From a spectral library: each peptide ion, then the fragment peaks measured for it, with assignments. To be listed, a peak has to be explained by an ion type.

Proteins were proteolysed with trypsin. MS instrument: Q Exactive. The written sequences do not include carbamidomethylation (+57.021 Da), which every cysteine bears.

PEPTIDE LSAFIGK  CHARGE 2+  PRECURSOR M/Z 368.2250
101.108 <1> Imm-K
120.082 <100> Imm-F
129.103 <47> y1-H2O
130.087 <26> y1-NH3
131.082 <5> SA-CO internal
143.118 <5> IG-CO internal
147.113 <48> y1
159.077 <13> SA internal
171.113 <3> IG internal
173.129 <28> a2
183.113 <12> b2-H2O
186.124 <18> y2-H2O
187.107 <4> y2-NH3
191.118 <15> AF-CO internal
201.124 <12> b2
204.135 <91> y2
219.113 <17> AF internal
233.166 <16> FI-CO internal
244.166 <2> a3
254.149 <4> b3-H2O
261.161 <4> FI internal
288.135 <3> SAF-H2O internal
299.208 <2> y3-H2O
306.146 <50> SAF internal
317.219 <47> y3
318.183 <3> FIG internal
391.233 <2> a4
419.234 <1> b4
464.288 <16> y4
535.327 <13> y5
604.345 <1> y6-H2O
622.357 <21> y6
Match confidence: near certain, 99%

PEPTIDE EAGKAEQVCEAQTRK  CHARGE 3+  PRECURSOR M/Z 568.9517
101.070 <26> Imm-Q
102.056 <42> a1
129.103 <60> y1-H2O
133.044 <48> Imm-C(cam)
173.092 <44> a2
183.077 <27> b2-H2O
186.124 <23> GK internal
201.087 <12> b2
262.085 <5> CE-CO internal
290.081 <11> CE internal
329.146 <23> AEQ internal
329.183 <6> KAE internal
368.193 <11> b4-H2O
404.267 <6> y3
439.229 <20> b5-H2O
457.243 <7> b5
532.321 <28> y4
603.361 <52> y5
696.326 <14> b7-H2O
714.332 <7> b7
732.409 <66> y6
795.407 <10> b8-H2O
875.393 <11> y7-NH3
892.433 <100> y7
991.489 <12> y8
Match confidence: near certain, 99%

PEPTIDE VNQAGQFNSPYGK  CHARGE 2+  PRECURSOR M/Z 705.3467
101.070 <42> Imm-Q
120.082 <9> Imm-F
129.103 <29> y1-H2O
130.087 <13> y1-NH3
136.076 <17> Imm-Y
147.113 <24> y1
186.124 <15> a2
197.093 <14> b2-NH3
204.135 <44> y2
214.119 <35> b2
257.126 <14> QAG internal
314.147 <9> NQA internal
318.145 <9> PYG internal
325.152 <13> b3-NH3
342.178 <20> b3
349.151 <6> FNS internal
367.203 <13> y3
371.169 <13> NQAG internal
396.189 <3> b4-NH3
413.214 <3> b4
464.251 <100> y4
533.273 <5> y5-H2O
551.284 <36> y5
589.782 <3> y11-H2O^2
648.298 <7> y6-NH3
665.327 <21> y6
795.373 <4> y7-NH3
812.402 <21> y7
923.427 <4> y8-NH3
980.446 <10> y9-NH3
997.478 <27> y9
1051.485 <3> y10-NH3
1068.516 <18> y10
1179.541 <4> y11-NH3
Match confidence: near certain, 99%

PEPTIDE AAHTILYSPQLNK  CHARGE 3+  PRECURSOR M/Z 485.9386
101.070 <24> Imm-Q
110.072 <39> Imm-H
115.087 <7> a2
129.103 <42> y1-H2O
130.086 <6> y1-NH3
136.076 <100> Imm-Y
147.113 <13> y1
226.119 <49> PQ internal
239.113 <7> HT internal
244.129 <5> y2-NH3
261.156 <7> y2
280.141 <7> b3
339.200 <4> PQL internal
363.178 <17> b4-H2O
374.239 <13> y3
381.189 <19> b4
476.262 <19> b5-H2O
494.270 <10> b5
502.293 <4> y4
599.350 <51> y5
607.355 <12> b6
Match confidence: near certain, 99%